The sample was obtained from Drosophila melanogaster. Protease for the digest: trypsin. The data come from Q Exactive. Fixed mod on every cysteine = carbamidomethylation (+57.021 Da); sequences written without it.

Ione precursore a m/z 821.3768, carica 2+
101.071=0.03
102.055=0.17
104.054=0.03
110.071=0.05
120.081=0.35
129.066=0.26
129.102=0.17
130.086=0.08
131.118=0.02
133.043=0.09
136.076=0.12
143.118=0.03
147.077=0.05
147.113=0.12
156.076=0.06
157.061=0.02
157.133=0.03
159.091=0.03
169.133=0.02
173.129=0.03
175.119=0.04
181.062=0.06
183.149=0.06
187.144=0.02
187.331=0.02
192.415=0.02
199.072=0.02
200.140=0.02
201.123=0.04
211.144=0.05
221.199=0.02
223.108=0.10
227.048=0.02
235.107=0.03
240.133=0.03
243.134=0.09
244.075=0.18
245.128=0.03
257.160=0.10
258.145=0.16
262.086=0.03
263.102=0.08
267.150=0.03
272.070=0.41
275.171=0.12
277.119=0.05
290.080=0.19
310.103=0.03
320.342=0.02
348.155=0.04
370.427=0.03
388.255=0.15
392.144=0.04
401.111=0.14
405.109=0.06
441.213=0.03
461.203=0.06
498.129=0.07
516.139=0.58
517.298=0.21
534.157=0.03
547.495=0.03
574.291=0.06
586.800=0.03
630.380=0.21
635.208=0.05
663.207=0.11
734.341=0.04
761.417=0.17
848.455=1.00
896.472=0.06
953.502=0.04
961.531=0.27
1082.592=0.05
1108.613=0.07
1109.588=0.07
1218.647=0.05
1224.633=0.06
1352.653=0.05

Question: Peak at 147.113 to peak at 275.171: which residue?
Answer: The difference is 128.058, which corresponds to glutamine (Q), residue mass 128.059.

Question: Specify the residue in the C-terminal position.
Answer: That is lysine (K).

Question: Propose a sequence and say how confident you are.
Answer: ECEDFISMIEIQK [very high]

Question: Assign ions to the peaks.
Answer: Q immonium at 101.071, a1 at 102.055, M immonium at 104.054, F immonium at 120.081, y1-H2O at 129.102, y1-NH3 at 130.086, C(cam) immonium at 133.043, y1 at 147.113, int(IS-CO) at 173.129, int(IS) at 201.123, int(DF-CO) at 235.107, int(IE) at 243.134, y2-H2O at 257.160, y2-NH3 at 258.145, a2 at 262.086, int(DF) at 263.102, b2-H2O at 272.070, y2 at 275.171, b2 at 290.080, y3 at 388.255, int(EDF) at 392.144, b3-H2O at 401.111, int(CED) at 405.109, int(SMIE) at 461.203, b4-H2O at 516.139, y4 at 517.298, b4 at 534.157, y5 at 630.380, b5-H2O at 663.207, y6 at 761.417, y7 at 848.455, y8 at 961.531, y9 at 1108.613

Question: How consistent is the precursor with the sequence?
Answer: We calculate m/z 821.3786, so the error is -2.2 ppm.

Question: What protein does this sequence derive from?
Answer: Dynein axonemal heavy chain 2 (kl-2, Q5LJP0), residues 3078 to 3090 (other genes whose proteins hold it: 1).

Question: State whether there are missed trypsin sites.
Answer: Count: 0.

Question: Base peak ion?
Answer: Ion y7 is the peak at m/z 848.455: the last 7 residues (SMIEIQK), charge 1+.